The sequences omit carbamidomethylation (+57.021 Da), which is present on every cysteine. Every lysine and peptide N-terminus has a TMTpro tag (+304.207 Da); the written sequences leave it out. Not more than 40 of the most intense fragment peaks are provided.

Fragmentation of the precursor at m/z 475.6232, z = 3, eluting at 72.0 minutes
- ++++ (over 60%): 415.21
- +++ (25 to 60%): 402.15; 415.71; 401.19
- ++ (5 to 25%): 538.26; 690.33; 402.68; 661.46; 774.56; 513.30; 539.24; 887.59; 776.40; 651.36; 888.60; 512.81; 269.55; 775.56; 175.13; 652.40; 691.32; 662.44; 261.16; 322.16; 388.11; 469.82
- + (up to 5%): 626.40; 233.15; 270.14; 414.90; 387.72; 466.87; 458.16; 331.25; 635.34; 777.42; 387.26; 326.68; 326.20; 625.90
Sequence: LATALLHPER
P(correct): 99%
Lower-ranked matches: none in contention
PTMs: only the fixed ones
Monoisotopic mass: 1423.8472 Da
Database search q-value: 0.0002
Residues whose order the peaks leave open: L1-A4, P8-E9
Labelled peaks:
  175.13 y1+
  326.20 y5++
  387.72 b5++
  401.19 y3+
  513.30 b7++
  538.26 y4+
  625.90 b9++
  651.36 y5+
  661.46 b4+
  662.44 b4+ M+1
  774.56 b5+
  775.56 b5+ M+1
  887.59 b6+

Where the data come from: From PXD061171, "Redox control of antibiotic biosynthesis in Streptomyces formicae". Source species: Streptomyces formicae. Sample conditions: material: whole-cell biomass; medium: SFM agar; time: 5 days growth. enzyme=trypsin. Instrument: Orbitrap Eclipse, CID. Fragment masses are of low resolution, good to about 0.5 m/z.